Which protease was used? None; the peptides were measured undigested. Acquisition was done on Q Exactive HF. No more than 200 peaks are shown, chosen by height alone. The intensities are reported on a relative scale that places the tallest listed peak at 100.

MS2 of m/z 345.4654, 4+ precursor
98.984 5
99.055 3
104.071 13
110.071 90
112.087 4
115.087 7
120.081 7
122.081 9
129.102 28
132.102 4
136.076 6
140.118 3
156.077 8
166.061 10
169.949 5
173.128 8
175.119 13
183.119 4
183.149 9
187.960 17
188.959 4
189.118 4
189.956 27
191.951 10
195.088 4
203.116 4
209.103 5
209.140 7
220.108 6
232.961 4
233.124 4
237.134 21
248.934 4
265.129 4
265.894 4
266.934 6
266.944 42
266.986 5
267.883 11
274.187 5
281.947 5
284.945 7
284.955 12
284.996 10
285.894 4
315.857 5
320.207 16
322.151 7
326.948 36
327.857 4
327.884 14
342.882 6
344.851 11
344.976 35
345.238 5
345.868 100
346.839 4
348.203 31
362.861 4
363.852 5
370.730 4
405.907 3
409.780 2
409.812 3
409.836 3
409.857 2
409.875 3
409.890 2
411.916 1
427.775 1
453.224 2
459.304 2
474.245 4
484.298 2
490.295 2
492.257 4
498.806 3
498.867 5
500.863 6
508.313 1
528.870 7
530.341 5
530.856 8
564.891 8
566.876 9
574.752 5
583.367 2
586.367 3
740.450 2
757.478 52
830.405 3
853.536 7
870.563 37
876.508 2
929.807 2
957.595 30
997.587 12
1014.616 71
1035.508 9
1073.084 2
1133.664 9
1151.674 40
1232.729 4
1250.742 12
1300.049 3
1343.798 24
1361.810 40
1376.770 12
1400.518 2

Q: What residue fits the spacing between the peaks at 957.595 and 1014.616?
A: Peak-to-peak difference 57.021; matches glycine (G), residue mass 57.021.

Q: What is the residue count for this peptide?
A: Length: 13 residues.

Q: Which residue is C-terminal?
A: Arginine [R].

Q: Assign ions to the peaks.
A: 175.12 is y1 +R, 274.19 is y2 +V, 459.30 is y4 +GK, 530.34 is y5 +A, 757.48 is y7 +AR, 870.56 is y8 +L, 957.60 is y9 +S, 1014.62 is y10 +G, 1151.67 is y11 +H, 1250.74 is y12 +V, 183.12 is b3^2 +KVH, 740.45 is y7-NH3, 370.73 is y7-NH3^2, 853.54 is y8-NH3, 997.59 is y10-NH3, 498.81 is y10-H2O^2, 1133.66 is y11-H2O, 1232.73 is y12-H2O, 348.20 is b3-NH3, 203.12 is b4-NH3^2, 492.26 is b5-NH3, 195.09 is int HG, 209.14 is int VH-CO, 237.13 is int VH, 110.07 is immonium H, 112.09 is immonium R-NH3

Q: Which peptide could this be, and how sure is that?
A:
#1 KVHGSLARAGKVR, high, 99%

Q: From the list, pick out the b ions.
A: b3.

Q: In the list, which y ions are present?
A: y1, y2, y4, y5, y7, y8, y9, y10, y11 and y12.